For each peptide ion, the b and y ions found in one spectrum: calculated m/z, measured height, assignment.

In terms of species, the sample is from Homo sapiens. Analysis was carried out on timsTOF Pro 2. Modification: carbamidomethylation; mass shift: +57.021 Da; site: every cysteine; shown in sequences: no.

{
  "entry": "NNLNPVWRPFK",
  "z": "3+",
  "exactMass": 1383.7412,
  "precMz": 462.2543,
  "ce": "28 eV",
  "mzs": [274.171,294.181,342.177,367.211,391.234,416.745,456.220,465.271,522.293,547.335,553.273,578.835,635.856,652.341,733.414,832.483,929.536,1043.578],
  "intensities": [697,640,606,442,490,640,336,827,216,731,399,543,572,303,904,659,1000,505],
  "label": ["y4++","y2","b3","y5++","y3","y6++","b4","y7++","y8++","y4","b5","y9++","y10++","b6","y5","y6","y7","y8"]
}

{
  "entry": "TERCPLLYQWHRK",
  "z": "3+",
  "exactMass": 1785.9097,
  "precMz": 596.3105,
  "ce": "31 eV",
  "mzs": [303.214,313.680,322.645,379.187,387.199,440.273,459.241,517.260,547.229,581.290,626.352,742.859,754.411,757.366,820.909,843.438,870.450,917.474,1030.558,1033.514,1161.572,1347.651],
  "intensities": [293,811,287,506,396,695,483,983,581,655,1000,414,356,626,649,828,649,500,207,178,230,75],
  "label": ["y2","y4++","b5++","b6++","b3","y3","y6++","b8++","b4","b9++","y4","b11++","y5","b6","b12++","y12++","b7","y6","y7","b8","b9","b10"]
}

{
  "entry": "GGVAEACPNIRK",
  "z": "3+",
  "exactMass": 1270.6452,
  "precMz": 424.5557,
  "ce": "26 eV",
  "mzs": [303.214,394.216,429.734,494.256,529.774,530.341,579.308,627.394,787.424,858.461,987.504],
  "intensities": [435,299,485,379,890,203,389,1000,402,276,256],
  "label": ["y2","y6++","y7++","y8++","y9++","y4","y10++","y5","y6","y7","y8"]
}

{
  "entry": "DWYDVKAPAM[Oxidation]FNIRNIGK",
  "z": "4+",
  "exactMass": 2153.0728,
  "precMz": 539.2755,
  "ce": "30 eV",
  "mzs": [302.114,465.177,481.283,554.800,580.204,587.362,590.319,638.845,674.364,700.446,738.411,787.945,814.489,845.459,878.404,919.438,926.991,961.558,1108.593,1179.630,1276.683],
  "intensities": [837,444,756,625,656,494,1000,981,862,513,569,562,413,444,400,413,456,525,381,375,344],
  "label": ["b2","b3","y8++","y9++","b4","y5","y10++","y11++","y12++","y6","y13++","y14++","y7","y15++","b7","b15++","y16++","y8","y9","y10","y11"]
}

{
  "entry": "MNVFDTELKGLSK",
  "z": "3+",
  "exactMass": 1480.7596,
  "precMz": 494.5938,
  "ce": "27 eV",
  "mzs": [246.091,323.218,345.159,347.229,387.740,404.250,438.263,492.228,495.777,532.345,569.311,618.845,645.429,668.334,675.867,774.472,875.520,990.547,1137.615],
  "intensities": [388,637,291,263,320,666,565,446,802,737,975,320,309,209,565,475,363,773,1000],
  "label": ["b2","y6++","b3","y3","y7++","y4","y8++","b4","y9++","y5","y10++","y11++","y6","b12++","y12++","y7","y8","y9","y10"]
}

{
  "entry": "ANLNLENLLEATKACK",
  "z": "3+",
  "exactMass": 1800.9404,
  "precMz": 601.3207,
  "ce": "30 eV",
  "mzs": [299.171,304.165,307.143,378.181,404.205,413.214,460.747,506.276,517.289,526.298,574.311,607.323,638.832,655.341,678.360,695.374,748.409,752.395,769.384,807.403,808.937,828.425,865.959,882.468,920.487,1033.571,1147.614,1276.657,1389.741],
  "intensities": [28,394,321,348,406,256,308,30,416,216,326,501,1000,120,261,839,276,674,216,251,644,113,193,243,203,135,208,125,183],
  "label": ["b3","y5++","y2","y3","y7++","b4","y8++","y4","y9++","b5","y10++","y5","y11++","b6","y6","y12++","b14++","y13++","b7","y7","y14++","b15++","y15++","b8","y8","y9","y10","y11","y12"]
}

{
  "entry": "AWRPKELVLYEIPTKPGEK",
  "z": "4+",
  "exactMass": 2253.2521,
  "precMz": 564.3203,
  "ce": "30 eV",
  "mzs": [378.716,384.711,414.225,430.230,435.258,441.253,490.787,499.779,511.278,547.329,558.325,581.311,628.861,637.853,639.373,659.372,687.387,693.382,743.929,749.924,756.425,768.415,808.451,869.509,881.499,913.022,980.568,998.552,1093.652,1161.615,1385.758],
  "intensities": [428,154,251,797,383,376,405,447,286,527,322,492,315,373,209,682,389,366,286,322,1000,431,334,354,80,264,289,164,167,96,113],
  "label": ["y7++","b6++","b3","y4","y8++","b7++","b8++","y9++","b4","b9++","y5","y10++","b10++","y11++","b5","y6","y12++","b11++","y13++","b12++","y7","b6","y14++","y8","b7","b15++","b8","y9","b9","y10","b11"]
}

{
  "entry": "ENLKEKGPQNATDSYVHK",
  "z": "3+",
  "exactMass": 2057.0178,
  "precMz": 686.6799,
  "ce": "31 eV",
  "mzs": [357.177,630.304,633.336,655.839,658.815,713.352,742.409,748.362,799.431,838.400,849.410,851.431,907.973,1162.549],
  "intensities": [741,624,457,734,679,679,444,543,407,1000,333,920,722,278],
  "label": ["b3","y11++","y5","b12++","y12++","b13++","b6","y6","b7","b15++","y7","y15++","y16++","y10"]
}

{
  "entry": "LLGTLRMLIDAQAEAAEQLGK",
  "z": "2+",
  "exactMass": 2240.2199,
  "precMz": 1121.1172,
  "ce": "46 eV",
  "mzs": [445.277,574.320,716.394,1011.638,1115.569,1396.798],
  "intensities": [859,595,975,463,1000,273],
  "label": ["y4","y5","y7","b9","y11","b13"]
}

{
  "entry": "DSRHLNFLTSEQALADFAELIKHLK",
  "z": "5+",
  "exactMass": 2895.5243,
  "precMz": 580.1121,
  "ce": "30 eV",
  "mzs": [263.179,362.180,397.256,435.714,492.257,496.226,525.351,542.780,549.837,607.351,609.310,638.435,642.869,650.818,699.411,714.847,723.353,734.930,750.365,751.519,842.426,870.422,880.561,951.599,983.506,1084.553,1098.667,1213.694,1284.731,1300.628],
  "intensities": [47,740,302,1000,792,417,370,693,828,677,495,271,667,724,838,693,823,562,479,469,427,630,307,630,302,474,266,422,125,146],
  "label": ["y4++","b6++","y3","b7++","b8++","b4","y4","b9++","y9++","y10++","b5","y5","y11++","b11++","y12++","b12++","b6","y13++","b13++","y6","b15++","b7","y7","y8","b8","b9","y9","y10","y11","b11"]
}

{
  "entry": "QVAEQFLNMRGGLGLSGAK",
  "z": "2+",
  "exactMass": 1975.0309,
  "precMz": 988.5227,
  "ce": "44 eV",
  "mzs": [275.171,299.171,362.203,428.214,759.436,816.425,915.537,1420.773,1444.737],
  "intensities": [1000,918,426,812,746,541,558,188,361],
  "label": ["y3","b3","y4","b4","y9","b7","y10","y14","b13"]
}